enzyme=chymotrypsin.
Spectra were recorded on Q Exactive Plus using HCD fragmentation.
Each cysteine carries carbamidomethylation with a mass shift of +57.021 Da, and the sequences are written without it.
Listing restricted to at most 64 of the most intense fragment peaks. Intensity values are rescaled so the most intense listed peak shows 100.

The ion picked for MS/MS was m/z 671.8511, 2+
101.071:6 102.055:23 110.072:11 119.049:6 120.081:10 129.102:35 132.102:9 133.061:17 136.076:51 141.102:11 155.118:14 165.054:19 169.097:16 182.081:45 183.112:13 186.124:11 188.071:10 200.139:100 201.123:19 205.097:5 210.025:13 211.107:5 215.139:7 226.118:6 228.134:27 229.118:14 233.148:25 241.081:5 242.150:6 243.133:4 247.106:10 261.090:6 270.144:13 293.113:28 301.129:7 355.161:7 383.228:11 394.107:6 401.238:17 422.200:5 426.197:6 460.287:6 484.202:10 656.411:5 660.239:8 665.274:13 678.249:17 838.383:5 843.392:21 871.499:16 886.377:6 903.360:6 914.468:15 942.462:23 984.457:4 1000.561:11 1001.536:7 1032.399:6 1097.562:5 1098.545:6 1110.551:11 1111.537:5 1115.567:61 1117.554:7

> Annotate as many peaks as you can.
  132.102 y1
  233.148 y2
  401.238 y4
  656.411 y6
  871.499 y8
  1115.567 y10
  228.134 b2
  843.392 b7
  422.200 b7 2+
  942.462 b8
  1110.551 b10
  215.139 y2-H2O
  383.228 y4-H2O
  1097.562 y10-H2O
  1098.545 y10-NH3
  211.107 b2-NH3
  200.139 a2
  914.468 a8
  270.144 internal PAT
  101.071 imm(Q)
  102.055 imm(E)

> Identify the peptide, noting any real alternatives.
NIDESQRVPATL
Probability: 99%